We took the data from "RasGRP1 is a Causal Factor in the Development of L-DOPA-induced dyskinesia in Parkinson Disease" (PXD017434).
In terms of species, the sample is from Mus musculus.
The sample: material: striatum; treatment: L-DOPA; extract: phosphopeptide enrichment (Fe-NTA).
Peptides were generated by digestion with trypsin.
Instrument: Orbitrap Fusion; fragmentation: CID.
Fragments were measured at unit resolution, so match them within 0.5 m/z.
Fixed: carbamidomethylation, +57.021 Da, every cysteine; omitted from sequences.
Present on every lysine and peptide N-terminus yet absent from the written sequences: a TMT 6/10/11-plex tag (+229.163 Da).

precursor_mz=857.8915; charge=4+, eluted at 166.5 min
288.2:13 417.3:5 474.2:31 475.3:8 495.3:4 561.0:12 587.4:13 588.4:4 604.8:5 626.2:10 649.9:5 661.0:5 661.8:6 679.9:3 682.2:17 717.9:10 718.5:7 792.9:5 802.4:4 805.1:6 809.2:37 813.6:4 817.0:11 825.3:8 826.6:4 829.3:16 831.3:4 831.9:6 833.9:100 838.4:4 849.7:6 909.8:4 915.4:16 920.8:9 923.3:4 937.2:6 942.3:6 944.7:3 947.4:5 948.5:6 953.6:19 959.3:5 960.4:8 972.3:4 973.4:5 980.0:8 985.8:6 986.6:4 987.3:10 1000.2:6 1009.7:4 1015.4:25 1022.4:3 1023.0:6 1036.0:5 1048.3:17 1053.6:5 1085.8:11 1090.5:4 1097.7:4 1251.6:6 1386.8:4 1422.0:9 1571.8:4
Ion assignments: 288.2 -> y2 | 417.3 -> y3 | 474.2 -> y4 | 475.3 -> y4 iso1 | 561.0 -> b8++ | 587.4 -> y5 | 588.4 -> y5 iso1 | 679.9 -> y12-H3PO4++ | 717.9 -> b11++ | 792.9 -> y13++ | 817.0 -> b13-H3PO4++ | 831.3 -> y7 | 833.9 -> precursor-H3PO4++++ | 960.4 -> y8 | 973.4 -> b16-H3PO4++ | 987.3 -> b15++ | 1422.0 -> b22++
Assignment: AVQHLQTISNLS(+79.97)ENQAS(+79.97)EEEDELGELR, probability 80%; alternatively AVQHLQT(+79.97)ISNLSENQAS(+79.97)EEEDELGELR, probability 10%; alternatively AVQHLQTIS(+79.97)NLSENQAS(+79.97)EEEDELGELR, probability 5%
Protein match: Protein phosphatase 1 regulatory subunit 1B (Ppp1r1b, Q60829)